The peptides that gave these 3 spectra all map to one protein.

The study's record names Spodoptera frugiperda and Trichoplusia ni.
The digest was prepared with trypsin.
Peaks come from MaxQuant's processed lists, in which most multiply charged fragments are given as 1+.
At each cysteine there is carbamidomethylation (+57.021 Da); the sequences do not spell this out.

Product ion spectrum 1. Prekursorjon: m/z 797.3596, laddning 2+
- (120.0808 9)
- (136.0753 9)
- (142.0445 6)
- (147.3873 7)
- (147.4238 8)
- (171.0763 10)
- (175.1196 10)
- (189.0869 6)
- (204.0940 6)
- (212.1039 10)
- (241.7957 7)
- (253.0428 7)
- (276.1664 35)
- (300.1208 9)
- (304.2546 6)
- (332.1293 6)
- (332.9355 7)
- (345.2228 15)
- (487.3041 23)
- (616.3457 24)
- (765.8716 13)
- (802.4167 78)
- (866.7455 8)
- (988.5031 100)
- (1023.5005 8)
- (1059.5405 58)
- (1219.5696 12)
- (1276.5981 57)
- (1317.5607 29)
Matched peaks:
y1+	175.1196
y3+	345.2228
y5+	487.3041
y6+	616.3457
y7+	802.4167
y8+	988.5031
y9+	1059.5405
y10+	1219.5696
y11+	1276.5981
b2+	189.0869
b2-H2O+	171.0763
b3-H2O+	300.1208
Peptide: STEGCAWWEAAGLR 0.99

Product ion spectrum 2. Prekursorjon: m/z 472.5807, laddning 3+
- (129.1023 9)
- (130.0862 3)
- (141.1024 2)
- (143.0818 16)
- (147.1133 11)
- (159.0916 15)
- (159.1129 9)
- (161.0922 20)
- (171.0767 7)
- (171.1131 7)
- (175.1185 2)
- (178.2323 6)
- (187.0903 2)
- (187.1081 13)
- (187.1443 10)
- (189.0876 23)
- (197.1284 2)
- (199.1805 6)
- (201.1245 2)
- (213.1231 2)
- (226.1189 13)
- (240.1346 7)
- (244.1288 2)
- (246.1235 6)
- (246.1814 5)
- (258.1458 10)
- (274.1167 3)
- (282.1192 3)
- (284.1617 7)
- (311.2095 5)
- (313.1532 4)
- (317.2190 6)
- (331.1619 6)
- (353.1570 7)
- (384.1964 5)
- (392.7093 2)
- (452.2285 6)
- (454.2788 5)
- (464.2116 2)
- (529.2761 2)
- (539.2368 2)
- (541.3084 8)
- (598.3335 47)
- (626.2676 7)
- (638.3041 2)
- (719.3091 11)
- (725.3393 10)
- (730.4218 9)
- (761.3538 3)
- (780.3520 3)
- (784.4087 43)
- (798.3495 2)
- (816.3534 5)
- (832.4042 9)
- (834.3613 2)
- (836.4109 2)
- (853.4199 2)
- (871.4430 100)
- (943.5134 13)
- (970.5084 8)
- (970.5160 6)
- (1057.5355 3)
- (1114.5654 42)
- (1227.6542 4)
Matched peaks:
y1+	147.1133
y2+	246.1814
y3+	317.2190
y3++	159.1129
y4+	454.2788
y5+	541.3084
y6+	598.3335
y7+	784.4087
y7++	392.7093
y8+	871.4430
y9+	970.5084
y10+	1057.5355
y10++	529.2761
y11+	1114.5654
y12+	1227.6542
b2+	189.0876
y1-H2O+	129.1023
y1-NH3+	130.0862
y7-NH3++	384.1964
b2-H2O+	171.0767
b3-H2O+	284.1617
a2+	161.0922
IG internal	171.1131
SV internal	187.1081
GSV-H2O internal	226.1189
IGS-H2O internal	240.1346
GSV internal	244.1288
SW-CO internal	246.1235
IGS internal	258.1458
SW internal	274.1167
GSH internal	282.1192
GSVS internal	331.1619
GSHA internal	353.1570
imm(W)	159.0916
Peptide: STIGSVSWGSHAVK 0.99

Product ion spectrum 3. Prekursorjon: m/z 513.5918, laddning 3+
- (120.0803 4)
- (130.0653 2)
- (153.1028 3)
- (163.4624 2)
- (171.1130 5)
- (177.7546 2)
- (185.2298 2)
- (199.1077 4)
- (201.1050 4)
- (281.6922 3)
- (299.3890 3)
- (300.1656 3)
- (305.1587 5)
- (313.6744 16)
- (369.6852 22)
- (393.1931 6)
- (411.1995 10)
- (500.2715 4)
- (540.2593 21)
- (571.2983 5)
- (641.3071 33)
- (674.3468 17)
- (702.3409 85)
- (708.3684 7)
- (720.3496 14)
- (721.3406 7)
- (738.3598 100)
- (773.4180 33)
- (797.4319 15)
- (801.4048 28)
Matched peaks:
y3+	393.1931
y4+	540.2593
y5+	641.3071
y6+	738.3598
y6++	369.6852
y11++	720.3496
b4+	571.2983
b5+	702.3409
b6+	801.4048
b2-NH3++	120.0803
a5+	674.3468
PT-CO internal	171.1130
PT internal	199.1077
Peptide: VREWMVPTFMSR 0.99

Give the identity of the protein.
Gamma-tubulin complex component 3 homolog isoform X1 (LOC113492718, A0A7E5VCX4, Trichoplusia ni).

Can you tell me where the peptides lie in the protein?
STIGSVSWGSHAVK (133-146), VREWMVPTFMSR (370-381), STEGCAWWEAAGLR (434-447).

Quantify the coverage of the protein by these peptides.
Together they cover 40 out of 840 residues (5%).